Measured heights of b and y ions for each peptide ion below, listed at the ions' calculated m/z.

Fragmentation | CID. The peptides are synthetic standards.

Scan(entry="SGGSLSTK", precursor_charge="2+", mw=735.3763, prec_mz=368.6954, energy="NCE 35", ms2=[(592.330, 1.000, "y6"), (145.061, 0.343, "b2"), (649.352, 0.236, "y7"), (448.277, 0.185, "y4"), (335.193, 0.183, "y3"), (535.309, 0.166, "y5"), (289.114, 0.085, "b4"), (202.082, 0.066, "b3"), (402.198, 0.059, "b5"), (248.160, 0.043, "y2"), (147.113, 0.036, "y1"), (325.179, 0.026, "y7^2"), (296.669, 0.025, "y6^2"), (489.230, 0.021, "b6"), (590.278, 0.020, "b7"), (268.158, 0.004, "y5^2"), (224.642, 0.003, "y4^2")])

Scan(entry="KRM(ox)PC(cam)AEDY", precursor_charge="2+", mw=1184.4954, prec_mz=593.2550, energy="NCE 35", ms2=[(502.718, 1.000, "b8^2"), (445.205, 0.141, "b7^2"), (754.271, 0.050, "y6"), (760.359, 0.043, "b6"), (297.108, 0.041, "y2"), (432.239, 0.037, "b3"), (1057.408, 0.034, "y8"), (497.188, 0.027, "y4"), (901.307, 0.022, "y7"), (285.203, 0.019, "b2"), (182.081, 0.018, "y1"), (529.292, 0.016, "b4"), (380.683, 0.013, "b6^2"), (889.402, 0.013, "b7"), (426.151, 0.011, "y3"), (689.322, 0.010, "b5"), (1004.429, 0.009, "b8"), (345.165, 0.007, "b5^2")])

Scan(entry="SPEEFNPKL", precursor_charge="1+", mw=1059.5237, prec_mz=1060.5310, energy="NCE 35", ms2=[(704.289, 1.000, "b6"), (618.361, 0.495, "y5"), (443.177, 0.491, "b4"), (357.250, 0.455, "y3"), (747.404, 0.444, "y6"), (590.246, 0.383, "b5"), (471.293, 0.327, "y4"), (929.436, 0.149, "b8"), (876.446, 0.134, "y7"), (801.341, 0.098, "b7"), (314.135, 0.098, "b3"), (973.499, 0.009, "y8")])

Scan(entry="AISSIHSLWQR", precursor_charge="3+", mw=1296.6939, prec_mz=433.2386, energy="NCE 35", ms2=[(557.294, 1.000, "y9^2"), (185.128, 0.066, "b2"), (513.778, 0.029, "y8^2"), (470.262, 0.019, "y7^2"), (405.229, 0.014, "b8^2"), (613.836, 0.013, "y10^2"), (489.257, 0.012, "y3"), (413.720, 0.012, "y6^2"), (272.160, 0.006, "b3"), (359.193, 0.005, "b4"), (562.298, 0.004, "b10^2"), (345.190, 0.004, "y5^2"), (689.373, 0.003, "y5"), (348.687, 0.003, "b7^2"), (175.119, 0.003, "y1"), (609.336, 0.003, "b6"), (245.132, 0.003, "y3^2"), (303.178, 0.003, "y2"), (602.341, 0.002, "y4"), (472.277, 0.002, "b5"), (696.367, 0.002, "b7"), (305.171, 0.002, "b6^2"), (498.269, 0.002, "b9^2"), (826.432, 0.001, "y6"), (809.452, 0.001, "b8"), (995.531, 0.001, "b9"), (939.516, 0.001, "y7"), (152.092, 0.001, "y2^2")])

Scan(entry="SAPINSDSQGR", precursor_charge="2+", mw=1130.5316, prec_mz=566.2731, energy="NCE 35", ms2=[(487.239, 1.000, "y9^2"), (763.333, 0.055, "y7"), (973.470, 0.033, "y9"), (649.290, 0.031, "y6"), (447.231, 0.029, "y4"), (483.256, 0.022, "b5"), (876.417, 0.012, "y8"), (522.757, 0.012, "y10^2"), (369.213, 0.010, "b4"), (232.140, 0.010, "y2"), (685.315, 0.010, "b7"), (900.406, 0.008, "b9"), (256.129, 0.007, "b3"), (325.149, 0.007, "y6^2"), (360.199, 0.007, "y3"), (175.119, 0.006, "y1"), (957.427, 0.005, "b10"), (438.712, 0.004, "y8^2"), (772.347, 0.004, "b8"), (382.170, 0.001, "y7^2")])

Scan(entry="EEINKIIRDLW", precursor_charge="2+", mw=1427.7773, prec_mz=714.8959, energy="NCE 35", ms2=[(815.477, 1.000, "y6"), (589.309, 0.787, "y4"), (702.393, 0.739, "y5"), (612.851, 0.599, "b10^2"), (556.309, 0.556, "b9^2"), (585.853, 0.517, "y9^2"), (1057.615, 0.291, "y8"), (943.572, 0.266, "y7"), (650.375, 0.176, "y10^2"), (840.483, 0.162, "b7"), (1111.611, 0.154, "b9"), (529.311, 0.152, "y8^2"), (498.795, 0.150, "b8^2"), (727.398, 0.147, "b6"), (1224.695, 0.130, "b10"), (318.181, 0.114, "y2"), (259.092, 0.098, "b2"), (996.584, 0.097, "b8"), (614.314, 0.084, "b5"), (1170.699, 0.067, "y9"), (472.290, 0.064, "y7^2"), (486.219, 0.043, "b4"), (205.097, 0.041, "y1"), (372.177, 0.040, "b3"), (433.208, 0.010, "y3"), (364.203, 0.005, "b6^2"), (408.242, 0.004, "y6^2"), (1299.742, 0.002, "y10")])

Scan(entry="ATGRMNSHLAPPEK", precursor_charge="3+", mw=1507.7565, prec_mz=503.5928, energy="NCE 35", ms2=[(484.740, 1.000, "b9^2"), (470.261, 0.876, "y4"), (428.198, 0.692, "b8^2"), (541.298, 0.611, "y5"), (681.833, 0.568, "b13^2"), (520.259, 0.542, "b10^2"), (654.382, 0.542, "y6"), (1039.510, 0.383, "b10"), (568.785, 0.213, "b11^2"), (668.843, 0.199, "y12^2"), (396.224, 0.145, "y7^2"), (718.330, 0.132, "b7"), (373.208, 0.131, "y3"), (439.740, 0.117, "y8^2"), (719.367, 0.113, "y13^2"), (631.298, 0.103, "b6"), (855.389, 0.088, "b8"), (617.311, 0.069, "b12^2"), (968.473, 0.064, "b9"), (640.332, 0.057, "y11^2"), (173.092, 0.051, "b2"), (147.113, 0.038, "y1"), (562.282, 0.037, "y10^2"), (791.441, 0.029, "y7"), (276.155, 0.027, "y2"), (187.108, 0.025, "y3^2"), (327.695, 0.023, "y6^2"), (316.153, 0.016, "b6^2"), (878.473, 0.014, "y8"), (271.153, 0.012, "y5^2"), (259.131, 0.012, "b5^2"), (517.255, 0.011, "b5"), (230.114, 0.011, "b3"), (1123.556, 0.001, "y10"), (193.611, 0.001, "b4^2"), (992.516, 0.001, "y9")])

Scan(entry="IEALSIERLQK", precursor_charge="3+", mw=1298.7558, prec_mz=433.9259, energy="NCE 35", ms2=[(529.322, 1.000, "y9^2"), (593.843, 0.230, "y10^2"), (243.134, 0.106, "b2"), (493.803, 0.050, "y8^2"), (314.171, 0.013, "b3"), (577.332, 0.011, "b10^2"), (393.745, 0.007, "y6^2"), (272.682, 0.005, "y4^2"), (544.357, 0.004, "y4"), (673.399, 0.003, "y5"), (873.515, 0.003, "y7"), (912.515, 0.003, "b8"), (456.761, 0.003, "b8^2"), (337.203, 0.003, "y5^2"), (437.261, 0.002, "y7^2"), (514.287, 0.002, "b5"), (147.113, 0.002, "y1"), (513.303, 0.002, "b9^2"), (388.255, 0.001, "y3"), (786.483, 0.001, "y6"), (756.414, 0.001, "b7"), (275.171, 0.001, "y2"), (1025.599, 0.001, "b9"), (627.371, 0.001, "b6"), (986.599, 0.001, "y8"), (138.089, 0.001, "y2^2")])

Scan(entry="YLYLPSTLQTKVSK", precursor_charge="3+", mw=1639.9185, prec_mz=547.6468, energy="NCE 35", ms2=[(682.893, 1.000, "y12^2"), (277.155, 0.177, "b2"), (601.361, 0.104, "y11^2"), (739.435, 0.081, "y13^2"), (440.218, 0.068, "b3"), (690.414, 0.012, "y6"), (904.546, 0.011, "y8"), (1088.631, 0.009, "y10"), (452.777, 0.009, "y8^2"), (562.356, 0.008, "y5"), (803.499, 0.006, "y7"), (234.145, 0.006, "y2"), (333.213, 0.005, "y3"), (991.578, 0.004, "y9"), (461.308, 0.004, "y4"), (553.302, 0.003, "b4"), (838.435, 0.002, "b7"), (402.253, 0.002, "y7^2"), (650.355, 0.001, "b5"), (737.387, 0.001, "b6"), (231.158, 0.001, "y4^2"), (167.110, 0.001, "y3^2"), (281.682, 0.001, "y5^2"), (1201.715, 0.001, "y11"), (747.914, 0.001, "b13^2"), (951.519, 0.001, "b8"), (1180.625, 0.001, "b10"), (1079.577, 0.001, "b9")])

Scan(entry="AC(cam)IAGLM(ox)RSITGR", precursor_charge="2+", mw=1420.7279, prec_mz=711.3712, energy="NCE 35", ms2=[(689.405, 1.000, "y6"), (533.304, 0.384, "y5"), (345.159, 0.244, "b3"), (345.206, 0.244, "y6^2"), (1089.554, 0.223, "b10"), (232.075, 0.180, "b2"), (232.140, 0.180, "y2"), (539.295, 0.171, "y10^2"), (595.805, 0.159, "b11^2"), (595.837, 0.159, "y11^2"), (889.438, 0.155, "b8"), (446.272, 0.151, "y4"), (1247.624, 0.151, "b12"), (333.188, 0.125, "y3"), (586.302, 0.124, "b6"), (1190.602, 0.116, "b11"), (1190.667, 0.116, "y11"), (624.315, 0.109, "b12^2"), (416.196, 0.100, "b4"), (545.281, 0.088, "b10^2"), (445.223, 0.077, "b8^2"), (418.724, 0.071, "y7^2"), (836.441, 0.068, "y7"), (976.470, 0.060, "b9"), (1077.583, 0.056, "y10"), (473.218, 0.053, "b5"), (475.266, 0.047, "y8^2"), (733.337, 0.039, "b7"), (1006.546, 0.024, "y9"), (949.525, 0.024, "y8")])

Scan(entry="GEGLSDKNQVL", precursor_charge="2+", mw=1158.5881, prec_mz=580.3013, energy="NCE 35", ms2=[(514.754, 1.000, "b10^2"), (929.432, 0.151, "b9"), (465.220, 0.138, "b9^2"), (803.426, 0.124, "y7"), (231.170, 0.049, "y2"), (357.177, 0.046, "b4"), (487.269, 0.036, "y9^2"), (716.394, 0.033, "y6"), (559.236, 0.032, "b6"), (1028.501, 0.027, "b10"), (687.331, 0.026, "b7"), (244.093, 0.022, "b3"), (444.209, 0.019, "b5"), (601.367, 0.016, "y5"), (801.374, 0.016, "b8"), (187.071, 0.011, "b2"), (973.531, 0.011, "y9"), (473.272, 0.008, "y4"), (916.510, 0.007, "y8"), (359.229, 0.004, "y3"), (402.217, 0.003, "y7^2"), (401.190, 0.003, "b8^2"), (344.169, 0.001, "b7^2")])

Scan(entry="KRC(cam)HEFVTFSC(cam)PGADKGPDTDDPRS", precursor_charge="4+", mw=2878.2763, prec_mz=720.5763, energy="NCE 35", ms2=[(841.034, 1.000, "b22^3"), (359.204, 0.299, "y3"), (726.829, 0.059, "b11^2"), (692.324, 0.054, "b18^3"), (603.298, 0.052, "b9^2"), (479.240, 0.048, "b7^2"), (646.814, 0.047, "b10^2"), (711.336, 0.046, "b5"), (902.385, 0.043, "y8"), (896.898, 0.038, "b15^2"), (961.913, 0.036, "y18^2"), (802.692, 0.027, "b21^3"), (911.389, 0.023, "y17^2"), (960.946, 0.021, "b16^2"), (690.305, 0.021, "y6"), (917.734, 0.019, "y24^3"), (839.385, 0.019, "b14^2"), (837.855, 0.019, "y16^2"), (959.406, 0.018, "y9"), (529.764, 0.018, "b8^2"), (529.895, 0.018, "y15^3"), (598.268, 0.018, "b15^3"), (803.866, 0.016, "b13^2"), (674.634, 0.014, "y19^3"), (794.339, 0.014, "y15^2"), (957.472, 0.013, "b7"), (544.254, 0.012, "y10^2"), (1011.447, 0.012, "y19^2"), (805.332, 0.011, "y7"), (363.172, 0.011, "y10^3"), (582.293, 0.011, "b4"), (480.207, 0.011, "y9^2"), (589.258, 0.010, "y5"), (665.797, 0.010, "y13^2"), (730.667, 0.010, "b19^3"), (429.706, 0.009, "b6^2"), (607.928, 0.009, "y17^3"), (444.201, 0.008, "y13^3"), (858.404, 0.008, "b6"), (474.231, 0.007, "y4"), (775.356, 0.007, "b12^2"), (641.611, 0.006, "y18^3"), (356.171, 0.006, "b5^2"), (989.457, 0.005, "b17^2"), (536.247, 0.005, "b13^3"), (764.349, 0.005, "b20^3"), (1084.981, 0.005, "y20^2"), (451.696, 0.005, "y8^2"), (558.906, 0.005, "y16^3"), (714.323, 0.004, "y14^2"), (445.234, 0.004, "b3"), (1205.588, 0.004, "b9"), (766.671, 0.004, "y21^3"), (1058.520, 0.004, "b8"), (865.701, 0.003, "y23^3"), (812.357, 0.003, "y22^3"), (925.419, 0.003, "b24^3"), (401.514, 0.003, "y11^3"), (262.151, 0.003, "y2"), (1087.501, 0.002, "y10"), (873.385, 0.002, "b23^3"), (559.926, 0.002, "b14^3"), (517.240, 0.002, "b12^3"), (295.132, 0.002, "y5^2"), (1095.496, 0.002, "b19^2"), (285.203, 0.002, "b2"), (476.551, 0.002, "y14^3"), (286.806, 0.002, "b6^3"), (1292.620, 0.001, "b10"), (291.650, 0.001, "b4^2"), (425.193, 0.001, "y12^3"), (431.545, 0.001, "b10^3"), (1452.651, 0.001, "b11"), (1202.528, 0.001, "y11"), (237.783, 0.001, "b5^3"), (353.512, 0.001, "b8^3"), (1146.020, 0.001, "b20^2"), (1149.503, 0.001, "y21^2"), (1037.983, 0.001, "b18^2"), (1261.047, 0.001, "b22^2"), (403.170, 0.001, "y7^2"), (402.534, 0.001, "b9^3"), (1203.534, 0.001, "b21^2"), (1330.587, 0.001, "y13"), (223.121, 0.001, "b3^2"), (1677.762, 0.001, "b14"), (1309.574, 0.001, "b23^2")])